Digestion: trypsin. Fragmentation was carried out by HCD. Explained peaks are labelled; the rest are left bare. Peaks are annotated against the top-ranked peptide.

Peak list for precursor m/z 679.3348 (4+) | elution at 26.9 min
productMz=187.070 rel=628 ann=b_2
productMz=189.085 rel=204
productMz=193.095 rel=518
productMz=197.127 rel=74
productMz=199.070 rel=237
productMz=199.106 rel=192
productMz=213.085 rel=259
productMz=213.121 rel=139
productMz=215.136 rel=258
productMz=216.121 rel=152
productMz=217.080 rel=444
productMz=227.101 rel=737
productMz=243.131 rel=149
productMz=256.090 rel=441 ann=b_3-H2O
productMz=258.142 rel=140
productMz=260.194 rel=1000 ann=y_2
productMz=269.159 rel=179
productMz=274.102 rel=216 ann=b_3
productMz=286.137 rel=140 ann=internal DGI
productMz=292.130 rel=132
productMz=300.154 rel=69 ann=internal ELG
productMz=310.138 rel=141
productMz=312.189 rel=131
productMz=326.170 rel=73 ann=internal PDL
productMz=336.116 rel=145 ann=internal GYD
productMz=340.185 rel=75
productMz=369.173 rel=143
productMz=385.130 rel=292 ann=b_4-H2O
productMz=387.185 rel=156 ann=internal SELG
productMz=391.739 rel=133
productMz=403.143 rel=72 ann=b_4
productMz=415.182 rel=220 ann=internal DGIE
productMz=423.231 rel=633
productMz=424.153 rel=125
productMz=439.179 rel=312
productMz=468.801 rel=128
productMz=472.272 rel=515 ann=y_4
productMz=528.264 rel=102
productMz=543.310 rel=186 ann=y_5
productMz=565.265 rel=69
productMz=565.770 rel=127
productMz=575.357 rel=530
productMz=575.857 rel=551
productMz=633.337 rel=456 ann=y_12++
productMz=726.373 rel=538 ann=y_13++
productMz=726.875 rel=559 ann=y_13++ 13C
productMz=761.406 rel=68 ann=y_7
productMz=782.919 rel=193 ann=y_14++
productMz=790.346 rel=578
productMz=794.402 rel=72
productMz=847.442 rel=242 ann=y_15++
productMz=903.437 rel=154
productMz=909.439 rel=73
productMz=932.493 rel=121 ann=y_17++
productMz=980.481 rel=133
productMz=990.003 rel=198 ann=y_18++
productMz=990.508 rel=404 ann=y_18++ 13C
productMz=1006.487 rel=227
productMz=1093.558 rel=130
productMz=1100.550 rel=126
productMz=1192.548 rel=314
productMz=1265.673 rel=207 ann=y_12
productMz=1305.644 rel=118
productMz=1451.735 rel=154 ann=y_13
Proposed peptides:
  DASELGYDGIEIWGGRPHAFAPDLK (almost certain)
Mods: none
Elemental formula: C123H180N32O38
Matched intensity: 45%
Residues whose order the peaks leave open: D1-A2, L5-Y7, G9-I10, G14-H18, A19-F20, P22-D23, L24-K25